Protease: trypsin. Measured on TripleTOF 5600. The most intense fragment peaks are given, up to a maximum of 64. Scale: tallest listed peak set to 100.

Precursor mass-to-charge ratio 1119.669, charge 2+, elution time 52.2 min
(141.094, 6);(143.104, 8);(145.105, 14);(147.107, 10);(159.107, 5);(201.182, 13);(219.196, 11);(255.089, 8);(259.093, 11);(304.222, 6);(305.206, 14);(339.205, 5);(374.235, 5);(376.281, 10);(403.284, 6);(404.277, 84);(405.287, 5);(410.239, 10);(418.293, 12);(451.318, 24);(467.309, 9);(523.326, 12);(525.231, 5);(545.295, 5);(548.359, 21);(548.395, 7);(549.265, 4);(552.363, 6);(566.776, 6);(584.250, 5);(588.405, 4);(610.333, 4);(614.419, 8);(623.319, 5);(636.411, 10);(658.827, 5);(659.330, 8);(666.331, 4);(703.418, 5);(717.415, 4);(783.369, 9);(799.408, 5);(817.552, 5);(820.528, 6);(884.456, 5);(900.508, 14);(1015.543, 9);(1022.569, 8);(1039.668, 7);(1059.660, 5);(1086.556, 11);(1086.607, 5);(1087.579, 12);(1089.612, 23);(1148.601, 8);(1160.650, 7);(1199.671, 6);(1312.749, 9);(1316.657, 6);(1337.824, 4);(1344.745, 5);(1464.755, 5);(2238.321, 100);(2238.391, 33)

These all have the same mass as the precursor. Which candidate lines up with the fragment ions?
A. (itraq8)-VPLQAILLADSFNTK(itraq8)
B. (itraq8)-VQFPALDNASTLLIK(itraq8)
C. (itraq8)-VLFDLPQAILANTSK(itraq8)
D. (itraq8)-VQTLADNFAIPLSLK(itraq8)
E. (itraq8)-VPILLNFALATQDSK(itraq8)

It's A: (itraq8)-VPLQAILLADSFNTK(itraq8).

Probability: 99%
Peak assignments:
int. PLQ	339.205
a1	376.281
b1	404.277
int. PLQA	410.239
y1	451.318
int. PLQAI	523.326
y2	552.363
b3	614.419
int. PLQAIL	636.411
y5	900.508
y6	1015.543
b7	1039.668
y7	1086.556
y8	1199.671
y9	1312.749
parent	2238.321